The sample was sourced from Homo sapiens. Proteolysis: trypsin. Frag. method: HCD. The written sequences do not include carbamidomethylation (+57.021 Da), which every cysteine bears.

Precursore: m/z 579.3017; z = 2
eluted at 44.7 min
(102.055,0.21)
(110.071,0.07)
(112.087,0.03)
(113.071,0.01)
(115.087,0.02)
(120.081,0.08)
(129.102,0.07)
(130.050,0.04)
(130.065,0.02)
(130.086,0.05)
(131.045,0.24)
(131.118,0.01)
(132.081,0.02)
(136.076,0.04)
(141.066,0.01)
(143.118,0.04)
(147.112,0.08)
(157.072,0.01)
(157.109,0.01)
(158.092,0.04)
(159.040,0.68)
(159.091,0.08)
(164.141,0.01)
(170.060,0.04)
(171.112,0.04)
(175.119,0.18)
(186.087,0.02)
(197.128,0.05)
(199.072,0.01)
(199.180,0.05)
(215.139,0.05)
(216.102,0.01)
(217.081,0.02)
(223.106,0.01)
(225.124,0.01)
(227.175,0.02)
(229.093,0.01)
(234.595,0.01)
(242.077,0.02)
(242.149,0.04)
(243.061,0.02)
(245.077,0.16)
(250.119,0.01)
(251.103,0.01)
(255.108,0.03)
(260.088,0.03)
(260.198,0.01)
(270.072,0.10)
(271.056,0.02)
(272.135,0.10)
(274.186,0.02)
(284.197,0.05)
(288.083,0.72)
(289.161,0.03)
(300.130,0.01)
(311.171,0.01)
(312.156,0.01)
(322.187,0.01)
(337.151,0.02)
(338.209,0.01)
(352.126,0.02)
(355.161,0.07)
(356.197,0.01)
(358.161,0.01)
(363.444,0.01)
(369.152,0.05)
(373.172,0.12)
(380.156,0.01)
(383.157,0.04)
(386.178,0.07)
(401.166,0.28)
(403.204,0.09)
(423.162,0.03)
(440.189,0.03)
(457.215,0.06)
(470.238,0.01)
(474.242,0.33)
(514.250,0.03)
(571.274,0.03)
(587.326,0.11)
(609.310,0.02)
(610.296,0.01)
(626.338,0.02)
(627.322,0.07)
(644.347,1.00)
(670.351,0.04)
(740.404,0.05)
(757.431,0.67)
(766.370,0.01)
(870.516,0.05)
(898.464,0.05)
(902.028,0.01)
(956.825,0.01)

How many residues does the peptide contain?
Residue count: 10.

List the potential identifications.
1) [Carbamyl]-DEILGIANNR (prob. 0.99)

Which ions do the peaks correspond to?
175.119: y1; 289.161: y2; 403.204: y3; 474.242: y4; 587.326: y5; 644.347: y6; 757.431: y7; 870.516: y8; 159.040: b1; 288.083: b2; 401.166: b3; 514.250: b4; 571.274: b5; 157.109: y1-H2O; 158.092: y1-NH3; 272.135: y2-NH3; 386.178: y3-NH3; 457.215: y4-NH3; 627.322: y6-NH3; 740.404: y7-NH3; 270.072: b2-H2O; 383.157: b3-H2O; 131.045: a1; 260.088: a2; 373.172: a3; 143.118: int. LG-CO; 171.112: int. LG; 186.087: int. AN; 199.180: int. IL-CO; 227.175: int. IL; 229.093: int. NN; 242.149: int. GIA; 284.197: int. ILG; 300.130: int. ANN; 102.055: imm E; 112.087: imm R-NH3

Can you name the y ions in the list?
y1, y2, y3, y4, y5, y6, y7 and y8.

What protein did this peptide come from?
Fermitin family homolog 3 (FERMT3, Q86UX7), residues 568 to 577.

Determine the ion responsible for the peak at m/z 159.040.
At m/z 159.040: b1, corresponding to the first residue (D), charge 1+.

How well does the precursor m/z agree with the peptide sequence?
Against the calculated m/z of 579.2991, the error is +4.5 ppm.